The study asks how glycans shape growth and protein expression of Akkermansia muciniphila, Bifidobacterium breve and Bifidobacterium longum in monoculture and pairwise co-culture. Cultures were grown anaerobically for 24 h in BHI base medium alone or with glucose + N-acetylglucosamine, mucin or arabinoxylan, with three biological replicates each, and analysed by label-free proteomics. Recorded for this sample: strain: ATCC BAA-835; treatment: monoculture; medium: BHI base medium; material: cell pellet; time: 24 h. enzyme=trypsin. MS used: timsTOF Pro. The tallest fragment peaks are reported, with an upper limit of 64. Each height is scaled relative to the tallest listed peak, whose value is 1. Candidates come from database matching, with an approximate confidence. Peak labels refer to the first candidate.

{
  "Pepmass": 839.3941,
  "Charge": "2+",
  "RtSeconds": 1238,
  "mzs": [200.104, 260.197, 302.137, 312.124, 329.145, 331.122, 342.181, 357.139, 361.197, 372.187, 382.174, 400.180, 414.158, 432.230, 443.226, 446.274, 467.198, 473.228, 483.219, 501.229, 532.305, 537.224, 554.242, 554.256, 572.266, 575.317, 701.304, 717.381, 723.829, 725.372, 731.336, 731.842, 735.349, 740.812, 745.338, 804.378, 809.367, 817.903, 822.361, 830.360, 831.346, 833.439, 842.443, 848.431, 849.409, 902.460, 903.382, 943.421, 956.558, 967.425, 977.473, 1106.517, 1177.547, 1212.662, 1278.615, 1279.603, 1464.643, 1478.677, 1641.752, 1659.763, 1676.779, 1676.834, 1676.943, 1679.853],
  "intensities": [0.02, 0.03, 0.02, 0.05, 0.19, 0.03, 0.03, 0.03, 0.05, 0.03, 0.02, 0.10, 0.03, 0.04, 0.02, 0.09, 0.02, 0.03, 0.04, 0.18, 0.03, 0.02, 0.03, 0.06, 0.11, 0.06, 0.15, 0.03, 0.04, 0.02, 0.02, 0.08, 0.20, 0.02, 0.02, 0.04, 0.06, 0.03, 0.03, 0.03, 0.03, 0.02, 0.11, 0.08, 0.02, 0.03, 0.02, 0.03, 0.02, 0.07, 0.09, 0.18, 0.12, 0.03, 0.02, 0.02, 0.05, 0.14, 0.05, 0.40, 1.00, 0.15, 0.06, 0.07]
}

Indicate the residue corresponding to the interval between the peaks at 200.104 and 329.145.
Gap: 129.041 | Match: glutamate (E) | Residue mass: 129.043

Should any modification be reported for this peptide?
Yes. Modification list: carbamidomethylation on C10.

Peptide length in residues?
The peptide is 14 residues long.

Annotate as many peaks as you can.
  260.197 y(2) +LK
  446.274 y(3) +W
  575.317 y(4) +E
  735.349 y(5) +C[Carbamidomethyl]
  848.431 y(6) +I
  977.473 y(7) +E
  1106.517 y(8) +E
  1177.547 y(9) +A
  1478.677 y(12) +EAT
  200.104 b(2) +AQ
  329.145 b(3) +E
  400.180 b(4) +A
  501.229 b(5) +T
  572.266 b(6) +A
  701.304 b(7) +E
  731.336 y(12)-NH3^2
  382.174 b(4)-H2O
  483.219 b(5)-H2O
  554.256 b(6)-H2O
  372.187 a(4)

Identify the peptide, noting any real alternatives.
AQEATAEEIC[Carbamidomethyl]EWLK
Estimated probability: 0.99

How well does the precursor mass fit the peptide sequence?
Using the theoretical m/z of 839.3931, one obtains an error of +1.2 ppm.

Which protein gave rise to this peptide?
Oxidoreductase domain protein (Amuc_2166, B2UPU5), residues 268 to 281.

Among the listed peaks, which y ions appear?
y2, y3, y4, y5, y6, y7, y8, y9 and y12.